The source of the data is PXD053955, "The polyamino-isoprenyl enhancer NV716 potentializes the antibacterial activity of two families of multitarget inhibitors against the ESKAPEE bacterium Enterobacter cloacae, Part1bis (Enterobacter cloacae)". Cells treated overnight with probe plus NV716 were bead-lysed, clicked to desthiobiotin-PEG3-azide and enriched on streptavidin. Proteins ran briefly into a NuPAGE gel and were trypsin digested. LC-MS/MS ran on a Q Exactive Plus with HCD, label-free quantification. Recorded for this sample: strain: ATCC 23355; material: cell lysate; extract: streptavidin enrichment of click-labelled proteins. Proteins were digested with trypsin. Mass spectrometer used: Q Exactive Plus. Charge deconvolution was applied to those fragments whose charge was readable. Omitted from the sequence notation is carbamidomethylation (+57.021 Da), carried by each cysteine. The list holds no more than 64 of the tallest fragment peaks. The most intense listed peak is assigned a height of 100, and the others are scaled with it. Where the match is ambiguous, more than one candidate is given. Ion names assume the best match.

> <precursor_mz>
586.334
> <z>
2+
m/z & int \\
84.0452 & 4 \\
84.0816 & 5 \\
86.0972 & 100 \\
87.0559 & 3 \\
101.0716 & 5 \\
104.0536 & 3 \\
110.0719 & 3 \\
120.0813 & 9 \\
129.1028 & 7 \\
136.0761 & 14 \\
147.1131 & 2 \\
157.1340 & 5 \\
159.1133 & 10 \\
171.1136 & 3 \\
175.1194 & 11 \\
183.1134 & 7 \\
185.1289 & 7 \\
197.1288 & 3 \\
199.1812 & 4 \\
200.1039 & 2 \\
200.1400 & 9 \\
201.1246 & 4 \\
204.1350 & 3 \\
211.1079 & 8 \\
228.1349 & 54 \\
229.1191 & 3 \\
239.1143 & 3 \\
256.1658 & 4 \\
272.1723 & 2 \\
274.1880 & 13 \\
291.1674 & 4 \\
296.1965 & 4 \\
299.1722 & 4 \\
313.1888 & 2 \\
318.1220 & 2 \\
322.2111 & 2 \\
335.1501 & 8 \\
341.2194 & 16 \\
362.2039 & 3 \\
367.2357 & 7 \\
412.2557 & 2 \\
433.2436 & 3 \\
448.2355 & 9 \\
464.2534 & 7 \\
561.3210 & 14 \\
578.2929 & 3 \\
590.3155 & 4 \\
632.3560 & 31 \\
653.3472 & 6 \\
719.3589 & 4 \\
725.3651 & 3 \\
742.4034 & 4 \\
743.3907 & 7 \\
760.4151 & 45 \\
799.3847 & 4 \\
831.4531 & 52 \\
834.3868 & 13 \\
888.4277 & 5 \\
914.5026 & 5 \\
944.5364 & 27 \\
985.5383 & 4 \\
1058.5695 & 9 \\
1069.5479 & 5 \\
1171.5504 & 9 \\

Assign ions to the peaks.
ion	m/z
imm L/I	86.0972
b2	228.1349
y7	831.4531
y6	760.4151
y5	632.3560
y8	944.5364
b3	341.2194
y4	561.3210
y1	175.1194
a2	200.1400
y3	448.2355
b2-17	211.1079
y2	335.1501
internal LA	185.1289
y6-17	743.3907
imm Q	101.0716
internal LA-28	157.1340
internal NLA	299.1722
imm Q-17	84.0452
imm N	87.0559
internal LAQ	313.1888
y2-17	318.1220
internal AQ	200.1039
b4	412.2557

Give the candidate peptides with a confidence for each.
- LNLAQALICR | 0.99